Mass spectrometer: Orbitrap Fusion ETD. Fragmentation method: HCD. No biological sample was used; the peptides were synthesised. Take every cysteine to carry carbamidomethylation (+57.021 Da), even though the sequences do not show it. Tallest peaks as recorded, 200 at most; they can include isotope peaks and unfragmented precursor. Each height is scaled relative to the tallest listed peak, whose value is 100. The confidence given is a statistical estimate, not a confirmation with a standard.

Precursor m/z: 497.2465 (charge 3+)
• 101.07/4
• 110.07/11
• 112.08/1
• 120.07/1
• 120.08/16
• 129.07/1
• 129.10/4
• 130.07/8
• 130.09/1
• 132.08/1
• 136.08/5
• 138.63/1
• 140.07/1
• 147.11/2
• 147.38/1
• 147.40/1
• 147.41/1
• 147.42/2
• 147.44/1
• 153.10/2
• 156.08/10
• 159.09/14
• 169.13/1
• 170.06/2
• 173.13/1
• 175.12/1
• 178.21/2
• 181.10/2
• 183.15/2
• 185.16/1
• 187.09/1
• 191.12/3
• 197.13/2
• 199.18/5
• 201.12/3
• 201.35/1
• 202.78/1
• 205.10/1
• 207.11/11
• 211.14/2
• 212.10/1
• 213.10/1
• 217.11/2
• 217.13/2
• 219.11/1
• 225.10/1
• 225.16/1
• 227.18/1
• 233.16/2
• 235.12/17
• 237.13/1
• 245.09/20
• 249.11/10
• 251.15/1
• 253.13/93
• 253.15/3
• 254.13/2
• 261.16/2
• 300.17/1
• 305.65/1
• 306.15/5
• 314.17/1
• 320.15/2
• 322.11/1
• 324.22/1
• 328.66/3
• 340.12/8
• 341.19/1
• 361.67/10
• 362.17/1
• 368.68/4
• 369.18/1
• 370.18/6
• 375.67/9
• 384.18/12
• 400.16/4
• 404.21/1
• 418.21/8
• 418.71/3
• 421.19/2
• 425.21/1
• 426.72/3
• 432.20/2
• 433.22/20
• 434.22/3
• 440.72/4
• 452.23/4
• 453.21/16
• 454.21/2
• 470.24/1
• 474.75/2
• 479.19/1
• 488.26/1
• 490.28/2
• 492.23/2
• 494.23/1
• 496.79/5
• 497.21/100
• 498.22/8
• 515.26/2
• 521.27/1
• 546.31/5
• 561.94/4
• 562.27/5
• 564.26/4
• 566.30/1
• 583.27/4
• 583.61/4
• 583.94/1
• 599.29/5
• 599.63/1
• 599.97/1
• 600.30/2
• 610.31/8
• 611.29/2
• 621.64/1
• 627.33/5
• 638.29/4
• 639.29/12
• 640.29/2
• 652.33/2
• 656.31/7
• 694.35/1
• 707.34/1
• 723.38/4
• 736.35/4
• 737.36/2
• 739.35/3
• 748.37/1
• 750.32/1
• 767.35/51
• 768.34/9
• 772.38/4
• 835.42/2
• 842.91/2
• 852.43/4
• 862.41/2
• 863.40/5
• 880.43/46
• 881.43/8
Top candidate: DSHLWQLLPM[Oxidation]PH
Probability: 0.99
Mods: oxidation on M10 | Formula: C68H100N18O18S | Precursor error: -0.5 ppm | Explained intensity: 57% | Bond coverage: 9 of 11 | Measured neutral mass: 1488.718 Da | Specificity: one end was not made by the enzyme | Order not shown by the fragments: D1-H3
Interpreted peaks: 253.13 = y(2), 767.35 = b(6), 880.43 = b(7), 245.09 = int. PM[Oxidation], 433.22 = y(4)-CH4SO, 235.12 = y(2)-H2O, 453.21 = b(4), 159.09 = imm(W), 384.18 = b(6)(2+), 639.29 = b(5), 110.07 = imm(H), 249.11 = y(4)(2+), 156.08 = y(1), 768.34 = b(6) isotope, 375.67 = b(6)-NH3(2+), 340.12 = b(3), 881.43 = b(7) isotope, 610.31 = y(5), 199.18 = int. LL-CO, 863.40 = b(7)-NH3, 546.31 = y(5)-CH4SO, 852.43 = a(7), 101.07 = imm(Q), 723.38 = y(6), 400.16 = y(3), 440.72 = b(7)(2+), 739.35 = a(6), 434.22 = y(4)-CH4SO isotope, 611.29 = a(5), 320.15 = b(5)(2+), 211.14 = int. LP, 183.15 = int. LP-CO, 862.41 = b(7)-H2O, 640.29 = b(5) isotope, 254.13 = y(2) isotope, 454.21 = b(4) isotope, 432.20 = b(7)-NH3(2+), 217.11 = y(4)-CH4SO(2+), 227.18 = int. LL, 425.21 = a(4), 322.11 = b(3)-H2O, 305.65 = y(5)(2+), 750.32 = b(6)-NH3, 225.10 = int. SH, 251.15 = int. HL, 488.26 = b(8)-H2O(2+), 300.17 = int. LW, 324.22 = int. LLP